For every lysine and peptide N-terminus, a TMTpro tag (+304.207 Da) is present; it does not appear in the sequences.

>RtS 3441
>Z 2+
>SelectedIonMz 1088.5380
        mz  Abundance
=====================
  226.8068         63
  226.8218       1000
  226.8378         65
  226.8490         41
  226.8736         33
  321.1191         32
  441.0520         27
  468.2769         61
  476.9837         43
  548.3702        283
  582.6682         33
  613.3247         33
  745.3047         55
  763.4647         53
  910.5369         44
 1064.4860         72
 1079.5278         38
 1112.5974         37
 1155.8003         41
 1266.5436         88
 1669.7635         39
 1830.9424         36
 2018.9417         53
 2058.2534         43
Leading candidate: YGSSSYDSDFGGTPK
ID confidence: strong
Could also be: -
Mods: only the fixed ones; Elemental formula: C84[13C]14H144N18[15N]4O33; Theoretical neutral mass: 2175.0617 Da; Mass error: -0.1 ppm; Share of listed intensity explained: 29%; Cleavages seen: 5 of 14; Protein match: DNA 3'-5' helicase (pcrA, Q6MI36); Location: 663-677; Species: Bdellovibrio bacteriovorus; Measured neutral mass: 2175.061 Da; Order not shown by the fragments: G2-D7, S8-D9, G11-T13, P14-K15
Peak annotations: 468.2769 is b(1); 548.3702 is y(2); 763.4647 is y(5); 910.5369 is y(6); 1064.4860 is b(7); 1079.5278 is parent-18(2+); 1112.5974 is y(8); 1266.5436 is b(9)

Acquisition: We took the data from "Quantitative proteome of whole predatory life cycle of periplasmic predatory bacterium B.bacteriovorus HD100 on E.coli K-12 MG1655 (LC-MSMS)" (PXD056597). The sample is from Bdellovibrio bacteriovorus HD100. Cleavage enzyme: trypsin. The spectra were recorded on Orbitrap Fusion Lumos.